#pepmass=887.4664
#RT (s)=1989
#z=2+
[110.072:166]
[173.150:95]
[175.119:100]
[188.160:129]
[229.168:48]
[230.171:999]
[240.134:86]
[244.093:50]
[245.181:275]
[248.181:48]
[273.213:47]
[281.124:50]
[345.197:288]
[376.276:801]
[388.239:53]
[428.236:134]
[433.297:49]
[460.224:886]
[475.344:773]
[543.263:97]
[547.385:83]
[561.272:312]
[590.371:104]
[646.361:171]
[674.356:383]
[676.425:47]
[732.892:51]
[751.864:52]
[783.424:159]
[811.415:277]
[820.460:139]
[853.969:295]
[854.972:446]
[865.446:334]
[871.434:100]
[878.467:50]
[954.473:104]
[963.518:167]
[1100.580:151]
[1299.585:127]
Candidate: [TMT6plex]-DDTLHE[Methyl]TEDVK[TMT6plex] 0.90
Molecular formula: C70[13C]8H126N16[15N]2O28
Mass error: -0.9 ppm
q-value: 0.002
Protein: Cytochrome b-c1 complex subunit 7 (Uqcrb, Q9D855)
Species: Mus musculus
Precursor neutral mass: 1772.918 Da
Residues whose order the peaks leave open: T7-E8
Assigned peaks:
110.072,immonium H
230.171,cleaved tag
281.124,int HE[Methyl]
345.197,b1
376.276,y1
460.224,b2
475.344,y2
543.263,b3-H2O
561.272,b3
590.371,y3
646.361,a4
674.356,b4
783.424,a5
811.415,b5
820.460,y5
878.467,prec-H2O²⁺
954.473,b6
963.518,y6
1100.580,y7
1299.585,b9

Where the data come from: The biological material was derived from Mus musculus. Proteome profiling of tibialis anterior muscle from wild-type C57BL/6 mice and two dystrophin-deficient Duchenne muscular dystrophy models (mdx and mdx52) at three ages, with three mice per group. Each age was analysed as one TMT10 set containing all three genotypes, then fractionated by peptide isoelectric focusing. The sample: strain: C57BL/6 background; material: tibialis anterior muscle; health: mixed: healthy and Duchenne muscular dystrophy models; multiplexed genotypes: wild type, mdx, mdx52 (3 mice each); fraction: IEF fraction 23. Peptides were generated by digestion with trypsin. Instrument and fragmentation method: Q Exactive, HCD.